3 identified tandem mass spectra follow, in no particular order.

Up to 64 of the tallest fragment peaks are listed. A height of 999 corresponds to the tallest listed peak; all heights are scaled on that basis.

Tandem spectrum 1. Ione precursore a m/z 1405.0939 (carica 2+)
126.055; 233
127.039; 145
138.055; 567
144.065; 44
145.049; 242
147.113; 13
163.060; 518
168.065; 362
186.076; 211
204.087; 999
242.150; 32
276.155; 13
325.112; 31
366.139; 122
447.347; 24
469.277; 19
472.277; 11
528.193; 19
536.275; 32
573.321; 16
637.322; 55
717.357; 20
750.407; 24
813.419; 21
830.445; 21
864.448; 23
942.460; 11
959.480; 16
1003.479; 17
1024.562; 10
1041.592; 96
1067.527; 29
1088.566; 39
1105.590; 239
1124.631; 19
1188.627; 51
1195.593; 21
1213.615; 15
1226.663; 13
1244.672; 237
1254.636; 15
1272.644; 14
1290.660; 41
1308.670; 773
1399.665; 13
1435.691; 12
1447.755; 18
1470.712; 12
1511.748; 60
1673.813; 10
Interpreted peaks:
| m/z | ion |
|---|---|
| 204.087 | ox HexNAc |
| 1308.670 | Y1 |
| 138.055 | ox HexNAc fragment |
| 168.065 | ox HexNAc-2H2O |
| 1105.590 | Y0 |
| 186.076 | ox HexNAc-H2O |
| 366.139 | ox HexHexNAc |
| 1511.748 | Y2 |
| 637.322 | y5 |
| 144.065 | ox HexNAc fragment |
| 536.275 | y4 |
| 242.150 | b2 |
| 750.407 | y6 |
| 864.448 | y7 |
| 813.419 | b7-NH3 |
| 830.445 | b7 |
| 717.357 | b6 |
| 528.193 | ox Hex2HexNAc |
| 469.277 | b4 |
| 959.480 | b8 |
| 573.321 | y5-CH4SO |
| 147.113 | y1 |
| 276.155 | y2 |
| 942.460 | b8-NH3 |
| 472.277 | y4-CH4SO |
| 1673.813 | Y3 |
Putative peptide: IQN[Glycan:HexNAc2Hex8]LTM[Oxidation]IEK picked at isotope +1 [90%]
Theoretical neutral mass: 2807.1662 Da

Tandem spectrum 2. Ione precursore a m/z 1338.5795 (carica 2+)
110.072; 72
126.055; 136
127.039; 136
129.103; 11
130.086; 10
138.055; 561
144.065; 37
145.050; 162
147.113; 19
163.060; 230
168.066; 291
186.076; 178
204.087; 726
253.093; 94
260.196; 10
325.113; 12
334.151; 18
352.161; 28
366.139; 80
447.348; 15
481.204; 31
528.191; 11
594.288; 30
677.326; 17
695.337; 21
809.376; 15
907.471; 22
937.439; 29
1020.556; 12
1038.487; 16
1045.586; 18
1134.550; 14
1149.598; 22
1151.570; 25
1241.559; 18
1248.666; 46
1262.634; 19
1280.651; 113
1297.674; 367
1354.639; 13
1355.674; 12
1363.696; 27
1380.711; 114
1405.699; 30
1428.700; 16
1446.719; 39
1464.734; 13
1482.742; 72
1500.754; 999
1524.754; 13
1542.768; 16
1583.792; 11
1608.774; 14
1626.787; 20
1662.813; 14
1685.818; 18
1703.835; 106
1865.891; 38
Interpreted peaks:
| m/z | ion |
|---|---|
| 1500.754 | Y1 |
| 204.087 | ox HexNAc |
| 138.055 | ox HexNAc fragment |
| 1297.674 | Y0 |
| 168.066 | ox HexNAc-2H2O |
| 186.076 | ox HexNAc-H2O |
| 1703.835 | Y2 |
| 253.093 | b2 |
| 366.139 | ox HexHexNAc |
| 110.072 | H immonium |
| 1865.891 | Y3 |
| 144.065 | ox HexNAc fragment |
| 481.204 | b4 |
| 594.288 | b5 |
| 937.439 | b8 |
| 352.161 | b3 |
| 1151.570 | b10 |
| 695.337 | b6 |
| 147.113 | y1 |
| 1045.586 | y9 |
| 334.151 | b3-H2O |
| 677.326 | b6-H2O |
| 1038.487 | b9 |
| 809.376 | b7 |
| 1134.550 | b10-NH3 |
| 528.191 | ox Hex2HexNAc |
| 129.103 | y1-H2O |
| 260.196 | y2 |
| 130.086 | y1-NH3 |
Putative peptide: HDVELTN[Glycan:HexNAc2Hex6]QTLK [90%]
Theoretical neutral mass: 2675.1431 Da

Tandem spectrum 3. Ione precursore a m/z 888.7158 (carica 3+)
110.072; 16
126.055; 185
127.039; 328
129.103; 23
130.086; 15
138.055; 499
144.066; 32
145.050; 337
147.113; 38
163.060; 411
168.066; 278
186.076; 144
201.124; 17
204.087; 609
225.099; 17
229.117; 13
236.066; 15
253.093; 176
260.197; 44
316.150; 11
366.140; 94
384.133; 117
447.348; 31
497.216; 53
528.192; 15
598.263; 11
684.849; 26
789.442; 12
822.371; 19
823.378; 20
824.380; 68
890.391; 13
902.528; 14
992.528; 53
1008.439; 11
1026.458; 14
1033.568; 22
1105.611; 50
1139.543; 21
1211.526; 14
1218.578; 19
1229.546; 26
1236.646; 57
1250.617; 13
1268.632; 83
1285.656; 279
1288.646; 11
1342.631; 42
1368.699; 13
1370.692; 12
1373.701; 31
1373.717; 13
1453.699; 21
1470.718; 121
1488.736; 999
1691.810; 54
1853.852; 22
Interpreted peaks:
| m/z | ion |
|---|---|
| 1488.736 | Y1 |
| 204.087 | ox HexNAc |
| 138.055 | ox HexNAc fragment |
| 1285.656 | Y0 |
| 168.066 | ox HexNAc-2H2O |
| 253.093 | b2 |
| 186.076 | ox HexNAc-H2O |
| 384.133 | b3 |
| 366.140 | ox HexHexNAc |
| 1691.810 | Y2 |
| 497.216 | b4 |
| 260.197 | y2 |
| 147.113 | y1 |
| 144.066 | ox HexNAc fragment |
| 129.103 | y1-H2O |
| 1853.852 | Y3 |
| 1033.568 | y9 |
| 1139.543 | b10 |
| 201.124 | int TV |
| 225.099 | a2 |
| 110.072 | H immonium |
| 528.192 | ox Hex2HexNAc |
| 130.086 | y1-NH3 |
| 1026.458 | b9 |
| 902.528 | y8 |
| 789.442 | y7 |
| 1008.439 | b9-H2O |
| 598.263 | b5 |
Putative peptide: DHMITN[Glycan:HexNAc2Hex6]NTVLK [90%]
Theoretical neutral mass: 2663.1253 Da

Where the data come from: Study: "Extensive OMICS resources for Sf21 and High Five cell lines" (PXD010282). The study's record names Spodoptera frugiperda and Trichoplusia ni. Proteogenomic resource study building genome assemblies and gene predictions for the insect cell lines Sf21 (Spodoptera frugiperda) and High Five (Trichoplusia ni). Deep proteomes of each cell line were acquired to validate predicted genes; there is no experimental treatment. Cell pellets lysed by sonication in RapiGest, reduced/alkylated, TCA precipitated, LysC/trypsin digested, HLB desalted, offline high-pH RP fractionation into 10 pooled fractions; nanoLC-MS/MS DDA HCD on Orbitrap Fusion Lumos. Digested with trypsin. Charge deconvolution was applied to those fragments whose charge was readable.